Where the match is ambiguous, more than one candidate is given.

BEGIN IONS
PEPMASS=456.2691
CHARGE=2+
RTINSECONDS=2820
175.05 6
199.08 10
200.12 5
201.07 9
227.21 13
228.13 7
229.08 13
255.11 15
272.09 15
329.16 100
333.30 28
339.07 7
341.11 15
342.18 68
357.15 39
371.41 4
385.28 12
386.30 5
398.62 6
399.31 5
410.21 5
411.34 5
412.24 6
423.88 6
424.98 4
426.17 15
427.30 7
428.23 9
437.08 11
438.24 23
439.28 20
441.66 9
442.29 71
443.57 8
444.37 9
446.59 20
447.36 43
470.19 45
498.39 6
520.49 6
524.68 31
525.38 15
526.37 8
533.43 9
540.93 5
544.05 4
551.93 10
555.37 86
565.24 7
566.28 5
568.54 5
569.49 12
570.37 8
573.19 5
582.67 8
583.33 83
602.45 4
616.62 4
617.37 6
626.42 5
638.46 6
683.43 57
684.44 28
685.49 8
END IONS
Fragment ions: 175.05 (y1 +R), 442.29 (y4 +LPG), 555.37 (y5 +L), 683.43 (y6 +Q), 342.18 (y6++), 229.08 (b2 +DL), 357.15 (b3 +Q), 470.19 (b4 +L), 583.33 (b5 +L), 339.07 (b3-H2O), 565.24 (b5-H2O), 201.07 (a2), 329.16 (y3 or a3), 447.36 (parent-H2O++), 684.44 (y6 13C)
Possible peptides:
- DLQLLPGR - 99%
Modified residues: none
Matched intensity: 59%
Backbone bonds with an ion: 5 of 7
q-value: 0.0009
Observed mass: 910.524 Da
Residues the ladder does not order: D1-L2, P6-G7

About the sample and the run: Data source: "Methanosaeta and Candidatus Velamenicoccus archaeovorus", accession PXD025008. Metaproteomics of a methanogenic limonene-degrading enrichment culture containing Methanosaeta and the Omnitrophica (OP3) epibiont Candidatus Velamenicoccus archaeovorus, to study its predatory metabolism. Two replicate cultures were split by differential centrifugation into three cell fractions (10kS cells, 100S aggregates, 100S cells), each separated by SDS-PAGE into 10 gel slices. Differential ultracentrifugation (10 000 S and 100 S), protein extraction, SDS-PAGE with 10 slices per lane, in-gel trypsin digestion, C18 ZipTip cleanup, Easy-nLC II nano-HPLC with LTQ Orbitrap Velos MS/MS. The sample: run type: fraction series; organism: Methanosaeta and Candidatus Velamenicoccus archaeovorus (enrichment culture); material: cells; medium: methanogenic medium with limonene as carbon source; fraction: gel slice 10. Enzyme used for proteolysis: trypsin. The instrument in this experiment was LTQ Orbitrap Velos; ions were fragmented by CID. The fragment scans are low resolution (about ±0.5 m/z).